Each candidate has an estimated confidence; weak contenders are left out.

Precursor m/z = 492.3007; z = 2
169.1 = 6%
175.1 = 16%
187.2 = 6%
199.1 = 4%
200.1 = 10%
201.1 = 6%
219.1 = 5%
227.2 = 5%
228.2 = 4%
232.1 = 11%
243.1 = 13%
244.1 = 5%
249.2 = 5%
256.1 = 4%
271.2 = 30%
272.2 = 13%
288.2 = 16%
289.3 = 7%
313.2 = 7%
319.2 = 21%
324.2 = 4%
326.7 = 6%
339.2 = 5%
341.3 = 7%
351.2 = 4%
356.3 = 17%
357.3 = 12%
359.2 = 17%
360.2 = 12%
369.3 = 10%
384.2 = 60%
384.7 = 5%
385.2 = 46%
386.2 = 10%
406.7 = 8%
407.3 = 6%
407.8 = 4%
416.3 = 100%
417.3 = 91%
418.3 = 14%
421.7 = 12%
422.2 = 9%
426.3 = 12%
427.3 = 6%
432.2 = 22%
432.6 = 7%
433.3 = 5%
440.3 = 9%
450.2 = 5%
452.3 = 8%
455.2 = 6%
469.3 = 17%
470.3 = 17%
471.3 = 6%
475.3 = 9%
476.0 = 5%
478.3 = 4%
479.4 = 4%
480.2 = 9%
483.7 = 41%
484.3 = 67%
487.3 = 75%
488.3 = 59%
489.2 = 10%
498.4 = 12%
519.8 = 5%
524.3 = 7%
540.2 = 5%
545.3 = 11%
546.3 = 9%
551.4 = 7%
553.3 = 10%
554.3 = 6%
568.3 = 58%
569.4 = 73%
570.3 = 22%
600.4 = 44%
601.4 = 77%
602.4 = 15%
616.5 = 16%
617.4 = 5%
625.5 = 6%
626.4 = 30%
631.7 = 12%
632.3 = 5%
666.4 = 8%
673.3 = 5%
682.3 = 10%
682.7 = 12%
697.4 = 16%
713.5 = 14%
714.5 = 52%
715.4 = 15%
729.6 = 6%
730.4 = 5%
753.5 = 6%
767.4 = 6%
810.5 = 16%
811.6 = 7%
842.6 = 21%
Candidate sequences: {"AAGALLAGALR": "high, 99%"}
Elemental formula: C43H78N14O12 | Intensity explained: 28% | Backbone bonds with an ion: 8 of 10 | Taxon: Prymnesium parvum | Neutral mass: 982.587 Da | Residues whose order the peaks leave open: A1-G3
Assigned peaks:
y(1): 175.1
b(3): 200.1
a(4): 243.1
b(4): 271.2
y(2): 288.2
y(3)-H2O: 341.3
y(3): 359.2
b(5): 384.2
y(4): 416.3
a(6) or y(5)-H2O: 469.3
y(5): 487.3
b(7): 568.3
y(6): 600.4
y(7): 713.5

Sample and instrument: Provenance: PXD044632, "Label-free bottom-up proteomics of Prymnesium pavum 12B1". Species: Prymnesium parvum. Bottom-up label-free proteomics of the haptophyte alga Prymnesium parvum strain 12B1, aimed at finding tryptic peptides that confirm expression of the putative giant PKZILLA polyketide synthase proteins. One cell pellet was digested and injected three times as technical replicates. Sample conditions: strain: 12B1; material: lyophilized cell pellet; extract: tryptic peptides (urea/SDS lysate). Enzyme: trypsin. Fragmentation: CID; instrument: Orbitrap Fusion. MS2 resolution: low (0.5 m/z tolerance).